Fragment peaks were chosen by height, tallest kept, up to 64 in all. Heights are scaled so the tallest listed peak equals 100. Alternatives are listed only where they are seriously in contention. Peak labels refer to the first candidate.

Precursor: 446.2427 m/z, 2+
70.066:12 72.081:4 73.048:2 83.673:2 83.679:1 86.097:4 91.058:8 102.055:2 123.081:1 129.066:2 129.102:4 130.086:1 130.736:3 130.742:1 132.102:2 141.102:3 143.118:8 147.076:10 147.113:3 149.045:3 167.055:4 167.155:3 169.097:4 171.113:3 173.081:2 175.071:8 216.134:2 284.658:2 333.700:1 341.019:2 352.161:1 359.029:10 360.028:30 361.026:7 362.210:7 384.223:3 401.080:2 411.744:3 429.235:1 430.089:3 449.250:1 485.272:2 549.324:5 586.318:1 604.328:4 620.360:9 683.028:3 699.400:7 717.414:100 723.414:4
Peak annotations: y7 (717.41) | immonium P (70.07) | a2 (147.08) | y6 (620.36) | b2 (175.07) | y7-H2O (699.40) | y5 (549.32) | immonium L/I (86.10) | internal PA (169.10) | internal PA-CO (141.10) | internal PASK (384.22) | internal PASKT (485.27) | y1 (132.10) | internal SK (216.13) | internal PASKTT (586.32)
Putative peptide: SSPASKTTL (99%)
Modifications: none
Theoretical neutral mass: 890.4709 Da
Precursor mass error: -0.1 ppm
Matched intensity: 56%
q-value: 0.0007
Organism: Homo sapiens
Neutral mass: 890.471 Da
Stretches of unproven order: S5-T8

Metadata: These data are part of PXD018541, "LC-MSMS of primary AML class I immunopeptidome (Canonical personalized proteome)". Organism of origin: Homo sapiens. Sample details: material: leukemic blasts; clinical group: acute myeloid leukemia; extract: MHC class I peptides. The samples were not digested with a protease. Tandem mass spectra were obtained on Q Exactive HF.